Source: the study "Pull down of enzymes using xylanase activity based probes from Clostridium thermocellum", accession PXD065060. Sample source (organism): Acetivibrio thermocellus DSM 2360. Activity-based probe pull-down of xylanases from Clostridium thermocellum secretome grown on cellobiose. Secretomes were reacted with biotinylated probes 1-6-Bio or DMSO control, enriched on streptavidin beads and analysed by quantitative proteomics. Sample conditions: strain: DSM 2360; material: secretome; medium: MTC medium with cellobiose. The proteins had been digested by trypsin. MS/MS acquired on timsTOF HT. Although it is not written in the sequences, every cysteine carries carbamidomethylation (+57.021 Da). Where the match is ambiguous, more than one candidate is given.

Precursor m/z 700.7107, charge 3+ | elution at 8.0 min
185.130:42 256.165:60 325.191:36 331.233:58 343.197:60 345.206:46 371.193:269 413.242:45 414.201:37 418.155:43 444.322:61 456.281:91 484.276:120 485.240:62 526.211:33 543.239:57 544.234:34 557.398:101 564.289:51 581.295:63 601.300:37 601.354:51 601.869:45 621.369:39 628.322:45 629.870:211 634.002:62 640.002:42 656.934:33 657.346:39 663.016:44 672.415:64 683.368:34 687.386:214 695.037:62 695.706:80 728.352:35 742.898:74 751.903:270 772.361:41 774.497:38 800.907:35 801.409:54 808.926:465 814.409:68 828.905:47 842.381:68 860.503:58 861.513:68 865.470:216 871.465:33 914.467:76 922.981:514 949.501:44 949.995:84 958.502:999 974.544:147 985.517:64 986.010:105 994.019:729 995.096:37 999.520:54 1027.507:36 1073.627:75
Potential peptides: {"IAADLNEDGKVNSTDLLALK": "99%"}
PTMs: none
Molecular formula: C90H154N24O33
Theoretical neutral mass: 2099.1110 Da
Precursor error: -0.4 ppm
Share of listed intensity explained: 81%
Cleavages seen: 15 of 19
Protein: Beta-xylanase (Cthe_1838, A3DGI0)
Residues: 593-612
Residues the ladder does not order: S13-D15, A18-K20
Matched peaks: {"331.233": "y3+", "444.322": "y4+", "557.398": "y5+", "860.503": "y8+", "974.544": "y9+", "1073.627": "y10+", "601.354": "y11++", "629.870": "y12++", "687.386": "y13++", "751.903": "y14++", "808.926": "y15++", "865.470": "y16++", "922.981": "y17++", "958.502": "y18++", "994.019": "y19++", "663.016": "y19+++", "185.130": "b2+", "256.165": "b3+", "371.193": "b4+", "484.276": "b5+", "842.381": "b8+", "1027.507": "b10+", "772.361": "b15++", "828.905": "b16++", "742.898": "y14-H2O++", "914.467": "y17-NH3++", "949.501": "y18-H2O++", "949.995": "y18-NH3++", "985.517": "y19-NH3++", "581.295": "b6-NH3+", "343.197": "a4+", "456.281": "a5+", "695.037": "precursor-NH3+++", "418.155": "NSTD internal", "986.010": "y19-NH3++ isotope"}